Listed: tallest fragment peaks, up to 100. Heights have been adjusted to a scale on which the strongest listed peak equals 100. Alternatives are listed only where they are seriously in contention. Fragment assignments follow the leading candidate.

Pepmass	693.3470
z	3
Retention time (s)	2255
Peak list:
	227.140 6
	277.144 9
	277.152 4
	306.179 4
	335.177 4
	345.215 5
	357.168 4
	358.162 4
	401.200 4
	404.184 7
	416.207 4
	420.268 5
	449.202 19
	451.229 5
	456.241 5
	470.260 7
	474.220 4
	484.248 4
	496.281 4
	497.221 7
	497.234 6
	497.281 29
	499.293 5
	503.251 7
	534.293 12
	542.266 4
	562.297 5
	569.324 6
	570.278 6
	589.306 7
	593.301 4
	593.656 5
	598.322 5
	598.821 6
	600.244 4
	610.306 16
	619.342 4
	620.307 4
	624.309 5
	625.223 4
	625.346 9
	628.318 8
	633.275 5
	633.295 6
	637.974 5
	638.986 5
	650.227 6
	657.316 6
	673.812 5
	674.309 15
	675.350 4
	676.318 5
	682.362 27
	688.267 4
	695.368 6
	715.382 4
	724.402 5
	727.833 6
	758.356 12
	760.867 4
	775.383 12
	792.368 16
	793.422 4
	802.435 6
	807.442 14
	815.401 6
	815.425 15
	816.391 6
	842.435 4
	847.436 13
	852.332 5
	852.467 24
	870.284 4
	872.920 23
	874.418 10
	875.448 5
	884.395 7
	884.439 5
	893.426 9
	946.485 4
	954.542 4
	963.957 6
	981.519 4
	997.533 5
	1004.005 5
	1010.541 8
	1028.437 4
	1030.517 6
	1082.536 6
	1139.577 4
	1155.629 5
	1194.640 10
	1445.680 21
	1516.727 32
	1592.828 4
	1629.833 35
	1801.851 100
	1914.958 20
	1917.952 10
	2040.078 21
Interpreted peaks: none
Interpretation: not identified

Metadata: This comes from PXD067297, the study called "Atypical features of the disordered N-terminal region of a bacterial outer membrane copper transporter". Taxonomy: Caulobacter vibrioides NA1000. Recorded for this sample: strain: NA1000; medium: PYE. Proteins were cut into peptides with trypsin. The mass spectrometer used for acquisition was timsTOF Pro.